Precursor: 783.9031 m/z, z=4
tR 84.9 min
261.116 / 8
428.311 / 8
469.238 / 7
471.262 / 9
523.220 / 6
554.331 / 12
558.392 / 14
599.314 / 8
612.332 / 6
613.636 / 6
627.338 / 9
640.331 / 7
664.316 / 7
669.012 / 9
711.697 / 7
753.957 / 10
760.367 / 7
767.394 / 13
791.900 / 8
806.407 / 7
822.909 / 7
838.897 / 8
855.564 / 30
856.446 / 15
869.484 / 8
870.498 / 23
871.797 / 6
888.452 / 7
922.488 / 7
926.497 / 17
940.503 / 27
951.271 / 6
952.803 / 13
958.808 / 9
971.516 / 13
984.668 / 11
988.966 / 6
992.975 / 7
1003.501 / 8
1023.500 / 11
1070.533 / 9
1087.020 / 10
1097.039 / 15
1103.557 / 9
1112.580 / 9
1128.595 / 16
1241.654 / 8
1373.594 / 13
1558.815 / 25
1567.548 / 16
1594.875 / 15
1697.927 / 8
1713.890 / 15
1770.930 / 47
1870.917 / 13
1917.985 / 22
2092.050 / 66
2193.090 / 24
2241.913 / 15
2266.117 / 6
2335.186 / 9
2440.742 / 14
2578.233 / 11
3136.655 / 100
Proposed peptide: LKPNTPFAATSSM[Oxidation]GLETEEQEPSIIGKLK, strong, 90%
Mods: oxidation on M13
Calculated monoisotopic mass: 3131.6060 Da
Precursor mass error: -7.3 ppm
Explained intensity: 32%
Cleavages seen: 10 of 28
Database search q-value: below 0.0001
From protein: Protein-glutamine gamma-glutamyltransferase E (TGM3, Q08188)
Taxon: Homo sapiens
Precursor neutral mass: 3131.583 Da
Interpreted peaks:
2092.050	y19
1770.930	y16
855.564	y8
2193.090	y20
1917.985	y17
1128.595	b11
1097.039	y20^2
558.392	y5
554.331	b5
669.012	y18^3
2335.186	y22
869.484	b8
599.314	b12-18^2
822.909	b16-17^2

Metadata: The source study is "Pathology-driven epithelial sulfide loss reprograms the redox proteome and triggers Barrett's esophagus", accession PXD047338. The origin of the sample is Homo sapiens. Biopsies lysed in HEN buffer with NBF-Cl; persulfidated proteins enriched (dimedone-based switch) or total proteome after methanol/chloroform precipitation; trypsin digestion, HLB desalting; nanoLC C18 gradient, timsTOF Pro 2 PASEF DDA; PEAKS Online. Proteolytic enzyme: trypsin. Instrument of acquisition: timsTOF Pro 2.